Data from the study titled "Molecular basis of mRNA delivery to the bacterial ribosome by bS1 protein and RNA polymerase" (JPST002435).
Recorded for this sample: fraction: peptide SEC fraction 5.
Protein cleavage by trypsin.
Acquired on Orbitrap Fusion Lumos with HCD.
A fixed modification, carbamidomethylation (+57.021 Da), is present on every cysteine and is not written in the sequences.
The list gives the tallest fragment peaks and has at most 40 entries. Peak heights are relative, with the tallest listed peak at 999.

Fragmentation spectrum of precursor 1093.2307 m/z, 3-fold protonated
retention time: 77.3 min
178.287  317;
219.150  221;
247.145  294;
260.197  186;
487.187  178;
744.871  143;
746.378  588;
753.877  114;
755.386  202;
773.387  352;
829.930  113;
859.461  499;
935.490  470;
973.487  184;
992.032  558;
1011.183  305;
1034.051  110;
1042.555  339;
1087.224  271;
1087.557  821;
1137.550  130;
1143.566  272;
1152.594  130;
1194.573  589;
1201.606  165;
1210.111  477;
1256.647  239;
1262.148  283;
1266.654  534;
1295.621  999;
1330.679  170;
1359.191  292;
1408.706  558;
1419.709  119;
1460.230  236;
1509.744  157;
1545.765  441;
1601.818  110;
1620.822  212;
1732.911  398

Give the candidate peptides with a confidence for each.
FVLSNGHGSMLIYSLLHLTGYDLPMEELK
Estimated confidence: secure, 99%

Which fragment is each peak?
260.197 -> y2, 746.378 -> y6, 859.461 -> y7, 1137.550 -> y9, 1194.573 -> y10, 1295.621 -> y11, 1408.706 -> y12, 1545.765 -> y13, 773.387 -> y13++, 829.930 -> y14++, 1262.148 -> y22++, 1330.679 -> y23++, 1359.191 -> y24++, 973.487 -> y26+++, 1011.183 -> y27+++, 247.145 -> b2, 755.386 -> b7, 1143.566 -> b11, 1256.647 -> b12, 1419.709 -> b13, 753.877 -> b14++, 1732.911 -> b16, 935.490 -> b17++, 992.032 -> b18++, 1042.555 -> b19++, 1152.594 -> b21++, 1210.111 -> b22++, 1266.654 -> b23++, 1509.744 -> b27++, 744.871 -> b14-H2O++, 1601.818 -> b15-H2O, 1034.051 -> b19-NH3++, 1201.606 -> b22-NH3++, 219.150 -> a2, 1087.224 -> p-H2O+++, 1087.557 -> p-NH3+++, 487.187 -> PMEE internal